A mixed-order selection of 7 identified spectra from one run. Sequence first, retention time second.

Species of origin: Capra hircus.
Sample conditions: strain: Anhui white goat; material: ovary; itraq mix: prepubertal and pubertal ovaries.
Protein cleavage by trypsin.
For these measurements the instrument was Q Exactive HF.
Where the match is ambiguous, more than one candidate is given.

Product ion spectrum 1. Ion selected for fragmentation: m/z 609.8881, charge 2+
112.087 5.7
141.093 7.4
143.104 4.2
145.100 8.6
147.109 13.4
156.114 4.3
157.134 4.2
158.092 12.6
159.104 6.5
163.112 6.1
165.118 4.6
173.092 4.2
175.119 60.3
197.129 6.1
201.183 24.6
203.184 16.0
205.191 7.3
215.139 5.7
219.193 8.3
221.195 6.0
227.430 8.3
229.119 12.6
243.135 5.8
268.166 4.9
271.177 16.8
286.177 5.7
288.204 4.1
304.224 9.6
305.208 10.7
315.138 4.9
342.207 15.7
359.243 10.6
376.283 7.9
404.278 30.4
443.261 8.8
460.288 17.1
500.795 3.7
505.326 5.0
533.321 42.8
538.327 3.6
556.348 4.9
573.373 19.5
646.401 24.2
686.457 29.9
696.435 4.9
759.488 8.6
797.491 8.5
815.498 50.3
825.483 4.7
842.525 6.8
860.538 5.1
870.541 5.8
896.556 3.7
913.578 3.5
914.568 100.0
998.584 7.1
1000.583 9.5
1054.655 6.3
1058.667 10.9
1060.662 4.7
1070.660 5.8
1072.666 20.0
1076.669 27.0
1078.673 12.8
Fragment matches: 175.119 y1+ +R | 288.204 y2+ +L | 359.243 y3+ +A | 460.288 y4+ +T | 573.373 y5+ +L | 686.457 y6+ +I | 815.498 y7+ +E | 404.278 b1+ +(itraq8)-V | 533.321 b2+ +E | 646.401 b3+ +I | 759.488 b4+ +L | 860.538 b5+ +T | 158.092 y1-NH3+ | 271.177 y2-NH3+ | 443.261 y4-NH3+ | 556.348 y5-NH3+ | 797.491 y7-H2O+ | 842.525 b5-H2O+ | 913.578 b6-H2O+ | 376.283 a1+ | 505.326 a2+ | 173.092 internal TA | 197.129 internal LT-H2O | 215.139 internal LT | 243.135 internal EI | 268.166 internal LTA-H2O | 286.177 internal LTA | 112.087 R-NH3 immonium
Proposed sequence: (itraq8)-VEILTALR
Reliability: confident
RT: 54.0 min

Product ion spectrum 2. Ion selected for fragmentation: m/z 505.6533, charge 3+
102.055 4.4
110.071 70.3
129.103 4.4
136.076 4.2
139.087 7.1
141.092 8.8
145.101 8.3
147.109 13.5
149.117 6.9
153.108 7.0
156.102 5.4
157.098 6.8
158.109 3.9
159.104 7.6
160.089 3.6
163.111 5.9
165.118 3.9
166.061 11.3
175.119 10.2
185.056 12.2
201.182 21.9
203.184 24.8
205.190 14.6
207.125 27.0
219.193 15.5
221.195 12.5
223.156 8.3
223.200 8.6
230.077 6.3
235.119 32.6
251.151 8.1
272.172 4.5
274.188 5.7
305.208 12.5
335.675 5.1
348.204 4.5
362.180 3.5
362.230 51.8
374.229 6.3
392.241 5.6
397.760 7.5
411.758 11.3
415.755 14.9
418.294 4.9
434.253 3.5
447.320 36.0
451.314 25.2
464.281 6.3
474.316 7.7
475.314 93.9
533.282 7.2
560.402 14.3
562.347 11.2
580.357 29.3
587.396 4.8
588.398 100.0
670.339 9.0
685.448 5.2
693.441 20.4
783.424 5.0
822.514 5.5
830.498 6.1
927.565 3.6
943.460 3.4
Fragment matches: 451.314 y1+ +K(itraq8) | 580.357 y2+ +E | 693.441 y3+ +I | 830.498 y4+ +H | 415.755 y4++ | 464.281 y5++ +P | 362.230 b1+ +(itraq8)-G | 475.314 b2+ +L | 588.398 b3+ +L | 685.448 b4+ +P | 822.514 b5+ +H | 411.758 b5++ | 562.347 y2-H2O+ | 447.320 a2+ | 560.402 a3+ | 207.125 internal PH-CO | 235.119 internal PH | 102.055 E immonium | 110.071 H immonium | 305.208 whole tag
Proposed sequence: (itraq8)-GLLPHIEK(itraq8)
Reliability: confident
RT: 37.7 min

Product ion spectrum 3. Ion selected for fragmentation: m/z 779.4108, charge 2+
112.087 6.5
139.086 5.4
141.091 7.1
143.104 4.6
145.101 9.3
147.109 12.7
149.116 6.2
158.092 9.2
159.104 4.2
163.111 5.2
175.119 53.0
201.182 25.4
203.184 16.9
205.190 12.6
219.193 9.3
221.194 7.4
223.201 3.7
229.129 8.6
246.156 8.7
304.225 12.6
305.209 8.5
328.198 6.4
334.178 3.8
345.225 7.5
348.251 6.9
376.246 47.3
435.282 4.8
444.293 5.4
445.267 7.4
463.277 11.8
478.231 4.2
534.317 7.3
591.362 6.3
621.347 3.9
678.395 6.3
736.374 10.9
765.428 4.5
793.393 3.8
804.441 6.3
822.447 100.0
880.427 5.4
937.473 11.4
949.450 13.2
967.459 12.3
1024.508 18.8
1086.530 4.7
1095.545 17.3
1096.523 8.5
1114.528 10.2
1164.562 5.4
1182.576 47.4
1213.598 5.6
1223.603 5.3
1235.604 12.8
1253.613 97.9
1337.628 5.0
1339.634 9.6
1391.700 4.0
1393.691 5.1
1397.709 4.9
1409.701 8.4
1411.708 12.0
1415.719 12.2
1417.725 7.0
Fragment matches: 175.119 y1+ +R | 246.156 y2+ +A | 345.225 y3+ +V | 444.293 y4+ +V | 591.362 y5+ +F | 678.395 y6+ +S | 765.428 y7+ +S | 822.447 y8+ +G | 937.473 y9+ +D | 1024.508 y10+ +S | 1095.545 y11+ +A | 1182.576 y12+ +S | 376.246 b1+ +(itraq8)-A | 463.277 b2+ +S | 534.317 b3+ +A | 621.347 b4+ +S | 736.374 b5+ +D | 793.393 b6+ +G | 880.427 b7+ +S | 967.459 b8+ +S | 1114.528 b9+ +F | 1213.598 b10+ +V | 158.092 y1-NH3+ | 229.129 y2-NH3+ | 328.198 y3-NH3+ | 804.441 y8-H2O+ | 1164.562 y12-H2O+ | 445.267 b2-H2O+ | 949.450 b8-H2O+ | 1096.523 b9-H2O+ | 348.251 a1+ | 435.282 a2+ | 1086.530 a9+ | 334.178 internal SFV | 112.087 R-NH3 immonium
Proposed sequence: (itraq8)-ASASDGSSFVVAR
Reliability: confident
RT: 31.9 min

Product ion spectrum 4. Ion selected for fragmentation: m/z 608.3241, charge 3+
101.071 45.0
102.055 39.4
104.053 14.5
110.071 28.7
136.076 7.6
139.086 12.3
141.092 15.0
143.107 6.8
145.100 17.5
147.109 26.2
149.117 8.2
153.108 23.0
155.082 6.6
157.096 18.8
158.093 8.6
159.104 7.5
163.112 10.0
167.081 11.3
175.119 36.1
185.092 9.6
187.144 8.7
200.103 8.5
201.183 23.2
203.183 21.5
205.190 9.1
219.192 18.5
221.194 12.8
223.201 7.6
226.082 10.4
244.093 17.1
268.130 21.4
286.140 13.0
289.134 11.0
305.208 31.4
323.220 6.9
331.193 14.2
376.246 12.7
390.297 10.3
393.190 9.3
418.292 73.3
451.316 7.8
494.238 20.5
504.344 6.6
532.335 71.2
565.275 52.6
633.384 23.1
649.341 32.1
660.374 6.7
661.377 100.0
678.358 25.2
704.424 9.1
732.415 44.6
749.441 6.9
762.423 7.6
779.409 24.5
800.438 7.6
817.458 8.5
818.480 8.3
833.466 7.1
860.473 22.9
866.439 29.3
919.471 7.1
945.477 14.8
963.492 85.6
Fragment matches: 175.119 y1+ +R | 393.190 y3+ +SM | 494.238 y4+ +T | 565.275 y5+ +A | 678.358 y6+ +I | 779.409 y7+ +T | 866.439 y8+ +S | 963.492 y9+ +P | 418.292 b1+ +(itraq8)-L | 532.335 b2+ +N | 661.377 b3+ +E | 732.415 b4+ +A | 860.473 b5+ +Q | 158.093 y1-NH3+ | 289.134 y2-NH3+ | 945.477 y9-H2O+ | 390.297 a1+ | 504.344 a2+ | 633.384 a3+ | 704.424 a4+ | 157.096 internal PS-CO | 167.081 internal PS-H2O | 185.092 internal PS | 200.103 internal AQ | 226.082 internal NE-H2O | 244.093 internal NE | 268.130 internal PST-H2O | 286.140 internal PST | 101.071 Q immonium | 102.055 E immonium | 104.053 M immonium
Proposed sequence: (itraq8)-LNEAQPSTIATSMR
Reliability: confident
RT: 38.8 min

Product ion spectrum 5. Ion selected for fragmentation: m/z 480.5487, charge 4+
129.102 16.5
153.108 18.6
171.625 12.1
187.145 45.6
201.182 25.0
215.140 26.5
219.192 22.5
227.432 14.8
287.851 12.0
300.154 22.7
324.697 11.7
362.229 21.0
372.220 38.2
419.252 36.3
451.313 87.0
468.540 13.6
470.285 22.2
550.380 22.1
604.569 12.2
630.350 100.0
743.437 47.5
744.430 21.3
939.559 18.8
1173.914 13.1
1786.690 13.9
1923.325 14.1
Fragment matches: 451.313 y1+ +K(itraq8) | 550.380 y2+ +V | 362.229 b1+ +(itraq8)-G | 419.252 b2+ +G | 630.350 b4+ +PN | 743.437 b5+ +I | 939.559 b7-H2O+ | 300.154 internal LAD
Proposed sequence: (itraq8)-GGPNIITLADIVK(itraq8)
Reliability: confident
RT: 55.6 min

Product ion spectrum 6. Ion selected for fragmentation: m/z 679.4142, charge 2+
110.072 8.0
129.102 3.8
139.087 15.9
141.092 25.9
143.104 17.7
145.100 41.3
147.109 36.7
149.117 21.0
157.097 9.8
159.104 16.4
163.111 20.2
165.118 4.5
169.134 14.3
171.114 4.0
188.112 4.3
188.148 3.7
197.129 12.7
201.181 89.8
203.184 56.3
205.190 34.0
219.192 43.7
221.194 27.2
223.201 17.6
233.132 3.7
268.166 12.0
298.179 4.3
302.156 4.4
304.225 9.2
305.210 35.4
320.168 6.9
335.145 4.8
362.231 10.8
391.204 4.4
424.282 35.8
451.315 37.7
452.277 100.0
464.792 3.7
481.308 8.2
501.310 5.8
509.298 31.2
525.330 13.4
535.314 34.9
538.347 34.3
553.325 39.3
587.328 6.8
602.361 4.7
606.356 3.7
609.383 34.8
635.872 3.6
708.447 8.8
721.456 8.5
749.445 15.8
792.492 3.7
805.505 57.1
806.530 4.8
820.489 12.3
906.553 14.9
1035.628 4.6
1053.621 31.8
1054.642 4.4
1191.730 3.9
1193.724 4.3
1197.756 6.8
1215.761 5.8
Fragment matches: 451.315 y1+ +K(itraq8) | 538.347 y2+ +S | 609.383 y3+ +A | 708.447 y4+ +V | 805.505 y5+ +P | 906.553 y6+ +T | 452.277 b1+ +(itraq8)-F | 553.325 b2+ +T | 749.445 b4+ +PV | 820.489 b5+ +A | 535.314 b2-H2O+ | 424.282 a1+ | 525.330 a2+ | 268.166 internal PVA | 305.210 whole tag
Proposed sequence: (itraq8)-FTPVASK(itraq8)
Reliability: confident
RT: 33.2 min

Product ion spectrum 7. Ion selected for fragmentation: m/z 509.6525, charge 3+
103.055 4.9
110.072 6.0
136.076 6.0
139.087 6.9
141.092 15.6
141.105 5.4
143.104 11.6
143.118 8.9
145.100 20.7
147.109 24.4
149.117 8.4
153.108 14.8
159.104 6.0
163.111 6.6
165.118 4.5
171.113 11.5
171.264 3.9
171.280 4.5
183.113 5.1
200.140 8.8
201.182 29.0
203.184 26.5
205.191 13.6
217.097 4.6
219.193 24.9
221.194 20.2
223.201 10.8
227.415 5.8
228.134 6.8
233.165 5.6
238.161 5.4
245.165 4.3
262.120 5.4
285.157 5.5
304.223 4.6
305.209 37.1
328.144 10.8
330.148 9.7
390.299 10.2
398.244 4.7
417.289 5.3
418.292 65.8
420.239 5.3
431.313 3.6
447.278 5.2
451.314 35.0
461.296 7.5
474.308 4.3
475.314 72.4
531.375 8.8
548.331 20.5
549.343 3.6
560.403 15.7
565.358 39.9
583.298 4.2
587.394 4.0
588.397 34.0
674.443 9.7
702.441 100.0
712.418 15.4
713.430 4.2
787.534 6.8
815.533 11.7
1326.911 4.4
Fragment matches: 451.314 y1+ +K(itraq8) | 565.358 y2+ +N | 712.418 y3+ +F | 418.292 b1+ +(itraq8)-I | 475.314 b2+ +G | 588.397 b3+ +L | 702.441 b4+ +N | 815.533 b5+ +L | 548.331 y2-NH3+ | 390.299 a1+ | 560.403 a3+ | 674.443 a4+ | 200.140 internal LN-CO | 228.134 internal LN | 305.209 whole tag
Proposed sequence: (itraq8)-IGLNLFNK(itraq8)
Reliability: confident
RT: 50.5 min